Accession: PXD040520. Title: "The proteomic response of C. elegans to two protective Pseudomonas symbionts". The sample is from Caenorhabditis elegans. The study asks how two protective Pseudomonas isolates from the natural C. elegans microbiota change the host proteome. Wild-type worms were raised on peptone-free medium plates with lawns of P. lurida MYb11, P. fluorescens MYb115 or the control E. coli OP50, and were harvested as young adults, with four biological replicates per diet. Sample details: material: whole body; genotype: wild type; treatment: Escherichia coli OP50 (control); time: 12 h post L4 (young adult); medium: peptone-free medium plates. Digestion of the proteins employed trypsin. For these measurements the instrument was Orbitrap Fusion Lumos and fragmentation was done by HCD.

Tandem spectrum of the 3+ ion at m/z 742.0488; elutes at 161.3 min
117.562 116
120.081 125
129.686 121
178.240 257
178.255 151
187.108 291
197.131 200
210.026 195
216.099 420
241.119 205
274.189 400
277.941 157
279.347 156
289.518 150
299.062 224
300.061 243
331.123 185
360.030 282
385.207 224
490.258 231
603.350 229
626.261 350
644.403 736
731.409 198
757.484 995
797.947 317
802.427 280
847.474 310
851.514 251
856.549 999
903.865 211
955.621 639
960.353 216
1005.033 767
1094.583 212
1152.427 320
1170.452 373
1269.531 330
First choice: SQDAEVGDGTTSVVVLAAEILK, carrying a sodium ion in place of a proton (+21.982 Da) at an undetermined site
Assignment confidence: 40%
Neutral mass: 2223.125 Da
Assigned peaks: [(644.40, "y6"), (757.48, "y7"), (856.55, "y8"), (955.62, "y9"), (797.95, "y16++"), (847.47, "y17++"), (1005.03, "y20++"), (216.10, "b2"), (331.12, "b3"), (1170.45, "b12"), (1269.53, "b13"), (1152.43, "b12-H2O"), (187.11, "int. SV"), (385.21, "int. LAAE")]